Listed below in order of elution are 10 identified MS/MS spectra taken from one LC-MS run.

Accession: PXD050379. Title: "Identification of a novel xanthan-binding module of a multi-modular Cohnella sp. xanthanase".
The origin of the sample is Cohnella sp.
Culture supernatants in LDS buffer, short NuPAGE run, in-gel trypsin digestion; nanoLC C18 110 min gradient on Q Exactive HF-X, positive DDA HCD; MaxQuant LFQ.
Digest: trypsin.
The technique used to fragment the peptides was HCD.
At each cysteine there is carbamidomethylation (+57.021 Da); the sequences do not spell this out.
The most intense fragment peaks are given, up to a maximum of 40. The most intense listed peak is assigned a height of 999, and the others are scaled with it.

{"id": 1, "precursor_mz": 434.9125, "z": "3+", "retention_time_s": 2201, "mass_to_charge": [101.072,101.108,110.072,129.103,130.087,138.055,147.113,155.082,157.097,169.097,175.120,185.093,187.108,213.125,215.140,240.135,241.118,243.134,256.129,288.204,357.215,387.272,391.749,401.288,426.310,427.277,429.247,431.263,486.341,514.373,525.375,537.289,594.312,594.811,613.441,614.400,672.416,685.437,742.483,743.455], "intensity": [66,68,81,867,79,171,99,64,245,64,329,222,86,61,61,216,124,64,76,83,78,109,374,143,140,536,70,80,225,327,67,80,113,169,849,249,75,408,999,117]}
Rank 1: AM(ox)ELVAAANLKR, probability 0.90
Matched peaks: y(1) = 175.120, y(7) = 743.455, y(6) = 672.416, imm. K = 101.108, b(2)-CH4SO = 155.082

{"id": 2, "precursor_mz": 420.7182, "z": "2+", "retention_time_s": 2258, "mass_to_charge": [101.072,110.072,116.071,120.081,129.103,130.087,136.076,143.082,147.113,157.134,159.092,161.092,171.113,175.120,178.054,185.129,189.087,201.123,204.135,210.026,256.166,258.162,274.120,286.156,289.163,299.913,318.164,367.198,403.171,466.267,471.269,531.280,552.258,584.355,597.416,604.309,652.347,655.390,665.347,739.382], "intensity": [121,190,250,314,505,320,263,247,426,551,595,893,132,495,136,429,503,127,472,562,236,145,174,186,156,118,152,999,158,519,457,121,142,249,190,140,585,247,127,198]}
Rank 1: TSWVYGK, probability 0.99
Matched peaks: y(3) = 367.198, a(2) = 161.092, imm. W = 159.092, y(5) = 652.347, y(4) = 466.267, y(1)-H2O = 129.103, b(2) = 189.087, y(2) = 204.135, y(1) = 147.113, y(1)-NH3 = 130.087, imm. Y = 136.076, y(6) = 739.382, int(WV) = 286.156, int(SW) = 274.120, y(5)-NH3++ = 318.164, int(WV-CO) = 258.162

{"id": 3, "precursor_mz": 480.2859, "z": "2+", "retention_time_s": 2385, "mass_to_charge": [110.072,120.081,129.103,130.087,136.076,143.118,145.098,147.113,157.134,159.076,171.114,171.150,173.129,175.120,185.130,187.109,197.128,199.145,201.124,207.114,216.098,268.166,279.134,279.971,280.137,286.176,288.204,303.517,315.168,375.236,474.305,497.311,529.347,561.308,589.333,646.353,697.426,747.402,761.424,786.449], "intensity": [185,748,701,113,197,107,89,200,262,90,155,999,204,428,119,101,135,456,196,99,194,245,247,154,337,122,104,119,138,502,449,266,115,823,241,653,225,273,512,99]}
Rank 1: VVSIPVM(ox)AK, probability 0.98
Matched peaks: a(2) = 171.150, y(5) = 561.308, y(1)-H2O = 129.103, y(7) = 761.424, b(2) = 199.145, y(5)-CH4SO = 497.311, b(3)-H2O = 268.166, y(7)-CH4SO = 697.426, y(1) = 147.113, y(2)-NH3 = 201.124, b(3) = 286.176, y(1)-NH3 = 130.087

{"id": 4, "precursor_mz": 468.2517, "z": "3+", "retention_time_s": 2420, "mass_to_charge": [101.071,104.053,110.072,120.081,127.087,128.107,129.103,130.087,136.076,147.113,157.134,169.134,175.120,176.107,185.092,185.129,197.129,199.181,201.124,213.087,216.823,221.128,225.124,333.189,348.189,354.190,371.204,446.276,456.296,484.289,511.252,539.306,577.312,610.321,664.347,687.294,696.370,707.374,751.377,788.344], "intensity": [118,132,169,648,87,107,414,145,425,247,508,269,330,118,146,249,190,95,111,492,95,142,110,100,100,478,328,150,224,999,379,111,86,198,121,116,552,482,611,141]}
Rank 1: RDVLPDPVYNSK, probability 0.99
Matched peaks: b(4) = 484.289, b(6) = 696.370, int(PD) = 213.087, y(6) = 707.374, y(6)++ = 354.190, imm. Y = 136.076, y(1)-H2O = 129.103, y(4) = 511.252, b(3) = 371.204, int(PV-CO) = 169.134, y(1) = 147.113, a(4) = 456.296, y(5) = 610.321, int(PV) = 197.129, int(PD-CO) = 185.092, y(1)-NH3 = 130.087, y(3) = 348.189

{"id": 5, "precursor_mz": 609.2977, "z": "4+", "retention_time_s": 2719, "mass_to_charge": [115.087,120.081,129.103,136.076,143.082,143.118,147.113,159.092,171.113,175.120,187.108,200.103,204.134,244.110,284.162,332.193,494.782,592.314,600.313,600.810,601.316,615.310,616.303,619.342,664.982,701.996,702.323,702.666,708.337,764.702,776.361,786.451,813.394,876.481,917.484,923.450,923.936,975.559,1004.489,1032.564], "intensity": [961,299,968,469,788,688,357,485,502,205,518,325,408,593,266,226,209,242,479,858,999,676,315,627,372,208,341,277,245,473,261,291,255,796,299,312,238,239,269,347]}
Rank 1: AAGLEFGYHNHAFEFKPAQDGK, probability 0.90
Matched peaks: y(1)-H2O = 129.103, a(2) = 115.087, b(2) = 143.082, y(6) = 615.310, y(2)-NH3 = 187.108, y(20)+++ = 764.702, imm. Y = 136.076, y(2) = 204.134, y(17)+++ = 664.982, y(1) = 147.113, b(3) = 200.103, imm. F = 120.081, y(14)++ = 813.394, b(13)++ = 708.337

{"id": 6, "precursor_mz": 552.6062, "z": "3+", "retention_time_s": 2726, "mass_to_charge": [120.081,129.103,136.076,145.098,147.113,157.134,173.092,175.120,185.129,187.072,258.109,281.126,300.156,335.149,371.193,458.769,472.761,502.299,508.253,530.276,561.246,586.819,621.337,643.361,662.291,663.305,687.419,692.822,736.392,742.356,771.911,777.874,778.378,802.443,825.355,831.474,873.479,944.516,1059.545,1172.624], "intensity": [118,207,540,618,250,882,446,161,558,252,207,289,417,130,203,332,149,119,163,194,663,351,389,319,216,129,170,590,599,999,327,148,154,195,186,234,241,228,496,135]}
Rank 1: TAVGDRYVMEEMVR, probability 0.90
Matched peaks: y(12)++ = 742.356, a(2) = 145.098, y(11)++ = 692.822, imm. Y = 136.076, b(2) = 173.092, y(1) = 175.120, y(13)++ M+1 = 778.378, y(13)++ = 777.874

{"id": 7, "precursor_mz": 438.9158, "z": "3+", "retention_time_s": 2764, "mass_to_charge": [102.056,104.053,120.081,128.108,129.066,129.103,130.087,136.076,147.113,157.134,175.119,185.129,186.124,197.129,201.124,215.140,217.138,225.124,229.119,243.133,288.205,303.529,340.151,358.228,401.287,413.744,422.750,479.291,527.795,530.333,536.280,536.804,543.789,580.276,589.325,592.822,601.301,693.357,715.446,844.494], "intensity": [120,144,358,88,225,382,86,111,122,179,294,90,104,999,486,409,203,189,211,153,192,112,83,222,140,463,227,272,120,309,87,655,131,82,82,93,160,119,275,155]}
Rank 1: EIDLEGKEILR, probability 0.99
Matched peaks: y(9)++ = 536.804, int(ID-CO) = 201.124, y(7)-H2O++ = 413.744, a(2) = 215.140, y(4) = 530.333, y(1) = 175.119, y(6) = 715.446, y(8)++ = 479.291, y(7)++ = 422.750, y(6)++ = 358.228, int(ID) = 229.119, y(2) = 288.205, b(2)-H2O = 225.124, y(7) = 844.494, b(2) = 243.133, y(3) = 401.287, y(9)-H2O++ = 527.795, a(1) = 102.056, int(GK) = 186.124, b(3)-H2O = 340.151

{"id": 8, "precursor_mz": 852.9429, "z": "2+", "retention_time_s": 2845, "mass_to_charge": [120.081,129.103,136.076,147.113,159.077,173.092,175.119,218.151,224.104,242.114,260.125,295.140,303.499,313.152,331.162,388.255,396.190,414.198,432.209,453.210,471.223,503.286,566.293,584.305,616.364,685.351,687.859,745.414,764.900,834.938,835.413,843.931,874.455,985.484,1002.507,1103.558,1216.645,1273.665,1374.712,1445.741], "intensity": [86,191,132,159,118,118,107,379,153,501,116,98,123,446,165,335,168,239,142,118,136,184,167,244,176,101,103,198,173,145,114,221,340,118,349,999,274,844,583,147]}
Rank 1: GTTATGLTEQELDGIAK, probability 0.95
Matched peaks: y(10) = 1103.558, y(12) = 1273.665, y(13) = 1374.712, b(3)-H2O = 242.114, b(4)-H2O = 313.152, y(2) = 218.151, y(9) = 1002.507, y(4) = 388.255, y(11) = 1216.645, b(7)-H2O = 584.305, b(5)-H2O = 414.198, p-H2O++ = 843.931, y(7) = 745.414, y(1)-H2O = 129.103, y(5) = 503.286, y(6) = 616.364, y(15)-H2O++ = 764.900, b(4) = 331.162, y(1) = 147.113, y(14) = 1445.741, b(5) = 432.209, b(6)-H2O = 471.223, b(2) = 159.077, int(TA) = 173.092, y(9)-NH3 = 985.484, b(3) = 260.125, y(13)++ = 687.859, b(8)-H2O = 685.351

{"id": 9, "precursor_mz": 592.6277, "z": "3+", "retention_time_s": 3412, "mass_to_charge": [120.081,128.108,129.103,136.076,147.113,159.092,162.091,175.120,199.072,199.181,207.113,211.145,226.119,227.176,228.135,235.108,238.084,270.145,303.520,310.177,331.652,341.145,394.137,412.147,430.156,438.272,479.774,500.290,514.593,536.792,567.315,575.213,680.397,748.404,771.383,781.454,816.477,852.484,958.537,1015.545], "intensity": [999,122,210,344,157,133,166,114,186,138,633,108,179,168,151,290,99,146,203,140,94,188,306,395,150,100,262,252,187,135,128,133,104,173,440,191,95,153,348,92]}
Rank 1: FSPQDWYATLEKYK, probability 0.99
Matched peaks: imm. F = 120.081, a(2) = 207.113, y(12)++ = 771.383, imm. Y = 136.076, b(2) = 235.108, y(1)-H2O = 129.103, y(6) = 781.454, int(PQD) = 341.145, y(12)+++ = 514.593, int(PQ) = 226.119, y(1) = 147.113, y(7) = 852.484, y(2) = 310.177, imm. W = 159.092, y(4) = 567.315, y(5) = 680.397, y(3) = 438.272, y(8) = 1015.545

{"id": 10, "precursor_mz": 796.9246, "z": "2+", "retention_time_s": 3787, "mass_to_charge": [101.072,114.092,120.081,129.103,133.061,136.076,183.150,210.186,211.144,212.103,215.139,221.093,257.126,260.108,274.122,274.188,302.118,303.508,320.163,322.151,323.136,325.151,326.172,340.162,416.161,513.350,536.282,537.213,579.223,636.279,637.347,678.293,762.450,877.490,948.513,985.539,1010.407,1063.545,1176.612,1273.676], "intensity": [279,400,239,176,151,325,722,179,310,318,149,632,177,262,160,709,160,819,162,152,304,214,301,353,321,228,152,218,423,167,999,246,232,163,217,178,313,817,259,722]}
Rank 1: YGVPIDADLIFDVR, probability 0.99
Matched peaks: y(11)++ = 637.347, y(9) = 1063.545, int(PI-CO) = 183.150, y(11) = 1273.676, y(2) = 274.188, b(2) = 221.093, imm. Y = 136.076, int(PI) = 211.144, int(PID) = 326.172, y(10) = 1176.612, imm. F = 120.081, y(6) = 762.450, y(8) = 948.513, y(7) = 877.490, b(3) = 320.163, y(4) = 536.282